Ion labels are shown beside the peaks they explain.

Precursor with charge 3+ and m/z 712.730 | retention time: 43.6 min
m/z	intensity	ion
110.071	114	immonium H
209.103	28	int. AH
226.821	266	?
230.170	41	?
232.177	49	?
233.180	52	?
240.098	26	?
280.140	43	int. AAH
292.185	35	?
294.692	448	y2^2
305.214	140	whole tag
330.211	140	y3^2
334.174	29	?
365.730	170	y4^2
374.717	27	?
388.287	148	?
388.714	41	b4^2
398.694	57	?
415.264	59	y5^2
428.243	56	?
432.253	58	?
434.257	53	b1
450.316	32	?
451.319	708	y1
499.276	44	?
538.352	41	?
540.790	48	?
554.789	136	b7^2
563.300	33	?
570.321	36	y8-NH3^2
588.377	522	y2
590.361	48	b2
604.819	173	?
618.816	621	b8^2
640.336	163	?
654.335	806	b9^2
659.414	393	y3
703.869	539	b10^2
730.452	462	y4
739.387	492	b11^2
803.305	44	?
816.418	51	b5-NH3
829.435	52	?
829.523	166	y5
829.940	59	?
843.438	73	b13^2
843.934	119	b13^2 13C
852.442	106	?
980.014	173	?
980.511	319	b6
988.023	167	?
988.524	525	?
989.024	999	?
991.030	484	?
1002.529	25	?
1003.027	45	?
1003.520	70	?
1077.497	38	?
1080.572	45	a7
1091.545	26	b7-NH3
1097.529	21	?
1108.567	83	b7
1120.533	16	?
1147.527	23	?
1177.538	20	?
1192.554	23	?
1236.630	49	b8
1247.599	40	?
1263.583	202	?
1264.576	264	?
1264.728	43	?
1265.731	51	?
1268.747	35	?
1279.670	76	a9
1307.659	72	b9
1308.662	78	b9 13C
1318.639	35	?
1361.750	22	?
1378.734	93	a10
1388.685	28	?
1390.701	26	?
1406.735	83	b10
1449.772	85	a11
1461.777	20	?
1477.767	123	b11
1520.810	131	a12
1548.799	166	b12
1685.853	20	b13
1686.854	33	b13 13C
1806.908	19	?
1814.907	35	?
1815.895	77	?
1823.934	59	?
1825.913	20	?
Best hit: (tmtpro)-ERGEGFQQAVAAHK(tmtpro) (99%)
Mods: a TMTpro tag on the N-terminus and a TMTpro tag on K14
Chemical formula: C81[13C]14H152N24[15N]4O27
Theoretical neutral mass: 2135.1733 Da
Intensity explained: 60%
Bond coverage: 11 of 13
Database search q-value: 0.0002
Order taken from the database: G3-E4, G5-F6

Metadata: Proteins were cut into peptides with trypsin. The peptides were measured on Orbitrap Fusion Lumos.